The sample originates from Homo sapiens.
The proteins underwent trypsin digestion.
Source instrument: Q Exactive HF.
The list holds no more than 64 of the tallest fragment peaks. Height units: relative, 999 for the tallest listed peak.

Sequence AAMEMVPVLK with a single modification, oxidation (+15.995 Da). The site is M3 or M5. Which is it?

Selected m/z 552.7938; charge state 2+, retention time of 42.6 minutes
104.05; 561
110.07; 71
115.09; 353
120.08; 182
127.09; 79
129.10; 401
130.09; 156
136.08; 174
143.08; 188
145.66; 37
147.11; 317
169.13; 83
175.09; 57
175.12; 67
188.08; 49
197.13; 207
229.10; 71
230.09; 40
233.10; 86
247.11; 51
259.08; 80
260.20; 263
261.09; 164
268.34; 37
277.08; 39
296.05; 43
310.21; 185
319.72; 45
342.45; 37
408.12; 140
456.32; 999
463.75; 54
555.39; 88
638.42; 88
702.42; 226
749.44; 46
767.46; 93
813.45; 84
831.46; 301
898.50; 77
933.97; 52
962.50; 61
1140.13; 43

Putting the modification on M5 matches y6 at 702.42 and y7 at 831.46; putting it on M3 does not. Result: site M5, AAMEM(+15.99)VPVLK.

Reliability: confident
Labelled peaks: y1 at 147.11, y2 at 260.20, y4 at 456.32, y5 at 555.39, y6 at 702.42, y7 at 831.46, y8 at 962.50, b2 at 143.08, y1-H2O at 129.10, y1-NH3 at 130.09, y6-CH4SO at 638.42, y7-CH4SO at 767.46, y7-H2O at 813.45, a2 at 115.09, internal-VP-CO at 169.13, internal-VP at 197.13, internal-ME-CO at 233.10, internal-M(+15.99)V at 247.11, internal-EM(+15.99)-H2O at 259.08, internal-ME at 261.09, internal-EM(+15.99) at 277.08, internal-PVL at 310.21, internal-MEM(+15.99) at 408.12, M immonium at 104.05